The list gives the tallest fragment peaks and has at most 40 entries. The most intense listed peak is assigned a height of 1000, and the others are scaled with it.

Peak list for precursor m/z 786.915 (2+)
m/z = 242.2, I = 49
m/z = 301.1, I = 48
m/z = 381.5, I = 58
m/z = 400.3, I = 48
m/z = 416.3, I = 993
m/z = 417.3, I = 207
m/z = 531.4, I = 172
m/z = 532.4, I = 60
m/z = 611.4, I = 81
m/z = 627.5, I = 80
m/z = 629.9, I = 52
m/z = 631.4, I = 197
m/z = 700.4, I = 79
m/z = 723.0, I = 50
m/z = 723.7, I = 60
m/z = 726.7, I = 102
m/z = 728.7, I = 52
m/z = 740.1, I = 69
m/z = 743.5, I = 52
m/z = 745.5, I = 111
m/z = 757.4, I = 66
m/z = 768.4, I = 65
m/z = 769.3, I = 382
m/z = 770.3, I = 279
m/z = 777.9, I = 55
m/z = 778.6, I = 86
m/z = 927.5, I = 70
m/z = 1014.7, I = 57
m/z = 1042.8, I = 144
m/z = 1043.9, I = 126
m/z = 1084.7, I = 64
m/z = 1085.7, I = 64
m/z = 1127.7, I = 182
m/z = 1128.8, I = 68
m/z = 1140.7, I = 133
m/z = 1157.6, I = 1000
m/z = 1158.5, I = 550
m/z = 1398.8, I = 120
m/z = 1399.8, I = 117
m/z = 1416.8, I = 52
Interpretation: KYHSIRQEDLQR (0.90)
PTMs: none
Theoretical neutral mass: 1571.8168 Da
Protein match: Protrudin (Zfyve27, Q3TXX3)
Precursor neutral mass: 1571.815 Da
Ions assigned:
416.3: y3
531.4: y4
723.0: y11++
1042.8: b8
1157.6: b9
1398.8: b11
927.5: y7-NH3
611.4: b5-H2O
768.4: b6-NH3
1140.7: b9-NH3
1014.7: a8
777.9: prec-H2O++
417.3: y3 iso1
532.4: y4 iso1
1158.5: b9 iso1
1399.8: b11 iso1

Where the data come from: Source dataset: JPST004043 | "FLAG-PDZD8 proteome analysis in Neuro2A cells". Source organism: Mus musculus. Sample details: strain: Neuro2A; material: anti-FLAG immunoprecipitate from whole cell extract; extract: anti-FLAG affinity purification, SDS-PAGE. The proteins had been digested by trypsin. What were the spectra measured on? LTQ Orbitrap. MS2 resolution: low (0.5 m/z tolerance).